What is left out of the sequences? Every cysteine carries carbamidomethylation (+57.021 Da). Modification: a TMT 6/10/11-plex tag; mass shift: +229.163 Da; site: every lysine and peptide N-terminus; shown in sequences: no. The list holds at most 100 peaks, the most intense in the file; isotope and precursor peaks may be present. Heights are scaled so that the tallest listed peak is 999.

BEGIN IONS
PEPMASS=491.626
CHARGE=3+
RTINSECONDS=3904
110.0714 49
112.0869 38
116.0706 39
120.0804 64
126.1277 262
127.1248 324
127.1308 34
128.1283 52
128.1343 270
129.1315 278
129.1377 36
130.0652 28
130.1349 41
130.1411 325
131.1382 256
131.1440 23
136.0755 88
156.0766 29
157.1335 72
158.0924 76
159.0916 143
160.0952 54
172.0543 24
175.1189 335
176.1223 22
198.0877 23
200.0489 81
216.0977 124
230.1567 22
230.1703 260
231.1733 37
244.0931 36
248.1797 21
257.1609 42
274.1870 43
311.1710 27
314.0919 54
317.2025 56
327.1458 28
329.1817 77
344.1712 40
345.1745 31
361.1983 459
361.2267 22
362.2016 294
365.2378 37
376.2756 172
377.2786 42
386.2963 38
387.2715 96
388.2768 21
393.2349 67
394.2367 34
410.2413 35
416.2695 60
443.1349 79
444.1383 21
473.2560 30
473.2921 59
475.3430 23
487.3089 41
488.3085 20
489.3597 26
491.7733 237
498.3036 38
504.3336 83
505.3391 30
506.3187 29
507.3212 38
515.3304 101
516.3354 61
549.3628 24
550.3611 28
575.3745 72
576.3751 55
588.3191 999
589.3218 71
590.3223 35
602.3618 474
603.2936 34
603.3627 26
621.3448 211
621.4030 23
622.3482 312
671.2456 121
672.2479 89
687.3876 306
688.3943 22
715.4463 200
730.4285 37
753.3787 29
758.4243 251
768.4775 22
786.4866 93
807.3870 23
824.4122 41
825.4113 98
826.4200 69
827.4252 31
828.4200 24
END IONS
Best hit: SVGDVALSQIVR (99%)
Monoisotopic mass: 1471.8561 Da
Matched intensity: 60%
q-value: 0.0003
Source protein: Activating signal cointegrator 1 complex subunit 3 (ASCC3, Q8N3C0)
Organism: Homo sapiens
Order not shown by the fragments: none
Peak labels:
175.12 y1
274.19 y2
387.27 y3
515.33 y4
602.36 y5
715.45 y6
786.49 y7
317.20 b1
416.27 b2
473.29 b3
588.32 b4
687.39 b5
758.42 b6
158.09 y1-NH3
257.16 y2-NH3
498.30 y4-NH3
768.48 y7-H2O
730.43 a6
198.09 internal SQ-H2O
216.10 internal SQ
311.17 internal LSQ-H2O
329.18 internal LSQ
112.09 imm R-NH3
230.17 whole tag
126.13 reporter ion
127.12 reporter ion
127.13 reporter ion
128.13 reporter ion
128.13 reporter ion
129.13 reporter ion
129.14 reporter ion
130.13 reporter ion
130.14 reporter ion
131.14 reporter ion
131.14 reporter ion
176.12 y1 13C
231.17 whole tag 13C
388.28 y3 13C
516.34 y4 13C
589.32 b4 13C
590.32 b4 13C2
603.36 y5 13C
688.39 b5 13C

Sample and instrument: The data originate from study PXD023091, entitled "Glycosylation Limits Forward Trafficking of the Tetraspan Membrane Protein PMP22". The material is from Homo sapiens. Conditions of this sample: strain: HEK293; material: cell lysate; treatment: anti-myc co-immunoprecipitation (PMP22 bait); extract: anti-myc immunoprecipitate; method: TMT 6-plex, MudPIT LC-MS/MS. enzyme=trypsin. Fragmentation by HCD.